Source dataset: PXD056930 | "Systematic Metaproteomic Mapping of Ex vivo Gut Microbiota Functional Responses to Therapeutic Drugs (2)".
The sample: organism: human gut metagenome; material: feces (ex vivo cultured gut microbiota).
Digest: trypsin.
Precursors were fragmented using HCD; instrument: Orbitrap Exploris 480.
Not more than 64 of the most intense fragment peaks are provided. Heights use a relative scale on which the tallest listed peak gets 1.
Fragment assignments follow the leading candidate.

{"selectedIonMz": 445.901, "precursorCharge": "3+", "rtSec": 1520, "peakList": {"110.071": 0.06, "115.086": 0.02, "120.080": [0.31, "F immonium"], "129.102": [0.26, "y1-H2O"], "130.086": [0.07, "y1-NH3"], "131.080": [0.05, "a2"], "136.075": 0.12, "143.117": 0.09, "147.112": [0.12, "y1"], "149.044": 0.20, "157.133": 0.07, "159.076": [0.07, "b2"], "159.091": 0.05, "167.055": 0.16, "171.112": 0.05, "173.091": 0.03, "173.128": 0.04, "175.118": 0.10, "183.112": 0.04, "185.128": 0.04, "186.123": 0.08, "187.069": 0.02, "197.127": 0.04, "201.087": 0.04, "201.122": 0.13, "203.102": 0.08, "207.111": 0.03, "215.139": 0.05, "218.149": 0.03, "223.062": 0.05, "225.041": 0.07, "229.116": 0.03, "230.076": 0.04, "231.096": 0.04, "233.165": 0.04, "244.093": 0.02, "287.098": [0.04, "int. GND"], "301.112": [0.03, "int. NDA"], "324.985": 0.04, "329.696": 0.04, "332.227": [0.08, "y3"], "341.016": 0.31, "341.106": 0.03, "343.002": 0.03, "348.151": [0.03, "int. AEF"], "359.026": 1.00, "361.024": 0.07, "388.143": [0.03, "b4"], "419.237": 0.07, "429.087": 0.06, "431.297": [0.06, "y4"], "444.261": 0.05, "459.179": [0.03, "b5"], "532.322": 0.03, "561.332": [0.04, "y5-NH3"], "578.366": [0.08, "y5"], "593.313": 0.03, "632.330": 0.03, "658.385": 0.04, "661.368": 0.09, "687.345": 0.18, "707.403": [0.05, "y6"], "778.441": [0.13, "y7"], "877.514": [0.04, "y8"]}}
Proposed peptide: TGNDAVAEFVGKK, 0.99
Mods: none; Molecular formula: C58H94N16O20; Share of listed intensity explained: 28%; Bonds covered: 9 of 12; Order not shown by the fragments: T1-G2, N3-D4, G11-K12